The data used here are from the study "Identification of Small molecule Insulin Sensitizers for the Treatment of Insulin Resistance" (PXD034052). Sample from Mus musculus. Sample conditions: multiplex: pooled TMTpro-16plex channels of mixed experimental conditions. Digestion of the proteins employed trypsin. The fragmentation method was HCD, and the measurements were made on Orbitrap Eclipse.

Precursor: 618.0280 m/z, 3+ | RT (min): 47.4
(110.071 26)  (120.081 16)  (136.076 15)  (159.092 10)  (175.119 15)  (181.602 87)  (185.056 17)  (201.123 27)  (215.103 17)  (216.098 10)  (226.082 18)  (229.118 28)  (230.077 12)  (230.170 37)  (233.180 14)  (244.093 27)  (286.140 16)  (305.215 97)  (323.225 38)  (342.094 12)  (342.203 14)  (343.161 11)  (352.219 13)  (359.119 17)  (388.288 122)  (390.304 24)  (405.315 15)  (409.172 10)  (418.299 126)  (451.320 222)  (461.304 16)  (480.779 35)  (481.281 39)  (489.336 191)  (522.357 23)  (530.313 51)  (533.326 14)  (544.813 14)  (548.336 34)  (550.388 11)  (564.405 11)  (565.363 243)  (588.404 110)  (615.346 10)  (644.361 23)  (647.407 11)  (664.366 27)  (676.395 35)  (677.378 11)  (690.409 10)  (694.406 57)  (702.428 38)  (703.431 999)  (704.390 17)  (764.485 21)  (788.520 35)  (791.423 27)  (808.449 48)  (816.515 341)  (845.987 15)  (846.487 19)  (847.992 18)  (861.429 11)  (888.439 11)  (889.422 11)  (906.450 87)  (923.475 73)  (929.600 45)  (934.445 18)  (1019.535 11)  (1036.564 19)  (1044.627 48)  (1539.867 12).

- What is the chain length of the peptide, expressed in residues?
  Peptide length = 11 residues.

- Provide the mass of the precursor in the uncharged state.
  The m/z less the proton mass (1.00728), all multiplied by 3, is 1851.062 Da.

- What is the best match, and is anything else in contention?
  (+304.21)-LAVDILDNENK(+304.21) (0.99)

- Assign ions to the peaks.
    703.431 b4
  816.515 b5
  565.363 y2
  451.320 y1
  489.336 b2
  418.299 b1
  588.404 b3
  305.215 tag ion
  906.450 y5-NH3
  923.475 y5
  694.406 y3
  1044.627 b7
  808.449 y4
  929.600 b6
  788.520 a5
  676.395 y3-H2O
  548.336 y2-NH3
  229.118 DI internal
  791.423 y4-NH3
  244.093 NE internal
  201.123 DI-CO internal
  390.304 a1
  1036.564 y6
  226.082 NE-H2O internal
  215.103 VD internal
  359.119 DNE internal
  286.140 AVD internal
  342.203 DIL internal
  230.077 DN internal
  343.161 LDN internal
  677.378 y3-NH3
  1019.535 y6-NH3
  216.098 NE-CO internal

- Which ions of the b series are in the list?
  b1, b2, b3, b4, b5, b6 and b7.

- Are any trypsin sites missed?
  Zero missed sites.

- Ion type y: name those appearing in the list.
  y1, y2, y3, y4, y5 and y6.